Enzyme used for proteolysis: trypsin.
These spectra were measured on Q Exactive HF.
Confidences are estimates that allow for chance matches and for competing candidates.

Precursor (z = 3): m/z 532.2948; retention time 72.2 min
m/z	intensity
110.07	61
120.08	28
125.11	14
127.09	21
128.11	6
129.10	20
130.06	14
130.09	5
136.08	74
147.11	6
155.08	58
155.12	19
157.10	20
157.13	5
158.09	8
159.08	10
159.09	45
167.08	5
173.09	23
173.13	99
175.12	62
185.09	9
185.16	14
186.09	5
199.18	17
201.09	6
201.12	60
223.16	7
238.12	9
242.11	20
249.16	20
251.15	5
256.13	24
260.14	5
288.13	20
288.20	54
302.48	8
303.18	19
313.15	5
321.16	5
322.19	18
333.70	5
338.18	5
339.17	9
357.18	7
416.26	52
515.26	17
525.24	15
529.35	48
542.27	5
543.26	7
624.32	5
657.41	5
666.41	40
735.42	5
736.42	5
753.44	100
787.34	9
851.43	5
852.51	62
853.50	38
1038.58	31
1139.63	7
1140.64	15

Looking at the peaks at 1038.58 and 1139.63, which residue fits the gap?
The interval measures 101.05 and matches threonine (T), residue mass 101.05.

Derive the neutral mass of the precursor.
1593.863 Da. Working: subtract the proton mass 1.00728 from the m/z, then multiply by 3.

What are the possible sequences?
LSPGTTWVSHLLQR
Assignment confidence: near certain, 99%

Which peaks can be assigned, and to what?
110.07 → imm. H
127.09 → internal PG-CO
155.08 → internal PG
157.10 → internal SP-CO
158.09 → y1-NH3
159.08 → internal GT
159.09 → imm. W
167.08 → internal SP-H2O
173.13 → a2
175.12 → y1
185.09 → internal SP
201.12 → b2
223.16 → internal HL-CO
238.12 → internal PGT-H2O
242.11 → internal SPG
251.15 → internal HL
256.13 → internal PGT
260.14 → internal TW-CO
288.13 → internal TW
303.18 → y2
333.70 → y5++
338.18 → internal SHL
357.18 → internal PGTT
416.26 → y3
529.35 → y4
543.26 → internal PGTTW
666.41 → y5
735.42 → y6-H2O
736.42 → y6-NH3
753.44 → y6
852.51 → y7
1038.58 → y8
1139.63 → y9

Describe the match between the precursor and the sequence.
The calculated m/z comes out at 532.2949, for an error of -0.1 ppm.

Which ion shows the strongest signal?
The ion y6 gives the peak at m/z 753.44; it corresponds to the last 6 residues (SHLLQR), charge 1+.